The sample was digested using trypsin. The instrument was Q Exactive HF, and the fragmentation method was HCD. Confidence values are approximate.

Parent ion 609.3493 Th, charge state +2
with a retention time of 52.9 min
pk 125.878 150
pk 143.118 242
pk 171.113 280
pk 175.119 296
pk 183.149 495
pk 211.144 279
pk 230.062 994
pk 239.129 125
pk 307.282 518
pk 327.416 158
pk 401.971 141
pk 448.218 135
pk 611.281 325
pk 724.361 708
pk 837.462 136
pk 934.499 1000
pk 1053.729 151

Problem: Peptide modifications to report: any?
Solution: No modifications to list.

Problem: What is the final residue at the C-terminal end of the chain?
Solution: That is arginine (R).

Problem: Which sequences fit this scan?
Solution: GILPLLYTGDR, 99%

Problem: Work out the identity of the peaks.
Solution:
- 143.118: a2
- 171.113: b2
- 175.119: y1
- 183.149: LP-CO internal
- 211.144: LP internal
- 448.218: y4
- 611.281: y5
- 724.361: y6
- 837.462: y7
- 934.499: y8

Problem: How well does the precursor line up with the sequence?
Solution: The m/z calculates to 609.3481, so the error is +2.0 ppm.

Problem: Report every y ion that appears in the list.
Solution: y1, y4, y5, y6, y7 and y8.

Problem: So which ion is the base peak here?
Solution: The peak at m/z 934.499 is the ion y8, which here means the last 8 residues (PLLYTGDR), charge 1+.